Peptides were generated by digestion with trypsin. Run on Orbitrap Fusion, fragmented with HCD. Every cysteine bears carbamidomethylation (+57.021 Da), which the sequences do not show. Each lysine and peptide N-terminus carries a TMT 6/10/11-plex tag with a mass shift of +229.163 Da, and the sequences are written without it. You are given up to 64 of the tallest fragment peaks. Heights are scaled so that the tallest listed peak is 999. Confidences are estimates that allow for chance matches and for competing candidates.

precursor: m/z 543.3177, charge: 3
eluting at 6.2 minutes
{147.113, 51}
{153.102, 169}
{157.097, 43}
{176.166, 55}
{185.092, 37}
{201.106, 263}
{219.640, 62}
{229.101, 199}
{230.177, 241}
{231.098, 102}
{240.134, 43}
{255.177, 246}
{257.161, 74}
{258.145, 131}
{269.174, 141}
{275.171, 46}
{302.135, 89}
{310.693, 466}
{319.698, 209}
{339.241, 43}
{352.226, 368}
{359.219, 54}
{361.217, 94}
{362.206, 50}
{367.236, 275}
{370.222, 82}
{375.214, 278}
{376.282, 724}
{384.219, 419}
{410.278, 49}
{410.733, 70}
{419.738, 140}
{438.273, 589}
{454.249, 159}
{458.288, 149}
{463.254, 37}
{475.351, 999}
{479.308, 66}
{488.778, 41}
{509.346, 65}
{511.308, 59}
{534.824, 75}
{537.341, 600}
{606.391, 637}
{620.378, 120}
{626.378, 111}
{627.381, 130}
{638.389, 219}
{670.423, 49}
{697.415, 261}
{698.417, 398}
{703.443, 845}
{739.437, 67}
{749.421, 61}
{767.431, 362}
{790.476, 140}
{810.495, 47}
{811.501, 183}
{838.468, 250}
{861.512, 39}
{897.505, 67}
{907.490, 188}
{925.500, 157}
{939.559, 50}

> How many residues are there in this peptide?
Peptide length = 11 residues.

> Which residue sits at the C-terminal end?
Lysine, i.e. K.

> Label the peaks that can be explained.
376.282 y1, 475.351 y2, 606.391 y3, 703.443 y4, 352.226 y4(2+), 790.476 y5, 861.512 y6, 367.236 b1, 438.273 b2, 219.640 b2(2+), 537.341 b3, 269.174 b3(2+), 638.389 b4, 319.698 b4(2+), 767.431 b5, 384.219 b5(2+), 838.468 b6, 419.738 b6(2+), 925.500 b7, 463.254 b7(2+), 620.378 b4-H2O, 310.693 b4-H2O(2+), 749.421 b5-H2O, 375.214 b5-H2O(2+), 410.733 b6-H2O(2+), 907.490 b7-H2O, 454.249 b7-H2O(2+), 339.241 a1, 410.278 a2, 509.346 a3, 739.437 a5, 897.505 a7, 157.097 internal-SP-CO, 185.092 internal-SP, 201.106 internal-PM-CO, 229.101 internal-PM, 231.098 internal-TE, 302.135 internal-TEA

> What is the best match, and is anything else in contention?
HAVTEASPMVK
Posterior probability: 0.99

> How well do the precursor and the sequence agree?
m/z calculated: 543.3129. Resulting error: +8.8 ppm.